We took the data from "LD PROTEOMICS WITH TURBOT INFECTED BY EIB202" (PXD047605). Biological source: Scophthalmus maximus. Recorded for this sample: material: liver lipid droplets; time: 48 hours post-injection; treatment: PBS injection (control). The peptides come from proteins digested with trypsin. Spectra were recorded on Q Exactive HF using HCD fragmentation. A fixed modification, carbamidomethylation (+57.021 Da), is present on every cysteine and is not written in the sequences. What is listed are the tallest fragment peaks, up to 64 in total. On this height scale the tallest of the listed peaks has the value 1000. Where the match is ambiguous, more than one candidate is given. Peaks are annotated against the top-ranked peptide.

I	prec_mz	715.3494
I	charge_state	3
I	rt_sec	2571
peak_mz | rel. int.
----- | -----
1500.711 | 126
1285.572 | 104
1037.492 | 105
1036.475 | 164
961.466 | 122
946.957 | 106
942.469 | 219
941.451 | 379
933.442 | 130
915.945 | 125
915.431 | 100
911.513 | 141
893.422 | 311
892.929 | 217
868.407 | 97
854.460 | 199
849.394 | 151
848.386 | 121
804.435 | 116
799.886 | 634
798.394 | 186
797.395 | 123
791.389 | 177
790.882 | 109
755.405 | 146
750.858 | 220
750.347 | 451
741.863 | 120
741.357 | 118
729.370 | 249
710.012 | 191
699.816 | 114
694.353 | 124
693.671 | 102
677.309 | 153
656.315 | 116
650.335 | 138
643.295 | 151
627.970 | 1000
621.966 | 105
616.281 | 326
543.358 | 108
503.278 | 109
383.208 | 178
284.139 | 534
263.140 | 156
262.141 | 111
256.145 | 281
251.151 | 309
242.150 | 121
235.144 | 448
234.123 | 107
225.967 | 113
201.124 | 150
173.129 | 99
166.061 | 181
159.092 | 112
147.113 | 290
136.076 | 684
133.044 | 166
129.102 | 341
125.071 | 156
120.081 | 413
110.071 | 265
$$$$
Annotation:
m/z 147.113: y1
m/z 262.141: y2
m/z 503.278: y4
m/z 848.386: y7
m/z 1285.572: y11
m/z 643.295: y11^2
m/z 699.816: y12^2
m/z 750.347: y13^2
m/z 799.886: y14^2
m/z 892.929: y15^2
m/z 941.451: y16^2
m/z 627.970: y16^3
m/z 263.140: b2
m/z 129.102: y1-18
m/z 741.357: y13-18^2
m/z 790.882: y14-18^2
m/z 791.389: y14-17^2
m/z 933.442: b16-17^2
m/z 235.144: a2
m/z 383.208: internal VPW
m/z 110.071: imm H
m/z 136.076: imm Y
m/z 159.092: imm W
m/z 741.863: y13-18^2 iso1
Likeliest peptide: YVPWVTINGEHTEDLQDK
ID confidence: secure
Not ruled out: none in contention
Mods: none
Error: +1.9 ppm
Intensity explained: 48%
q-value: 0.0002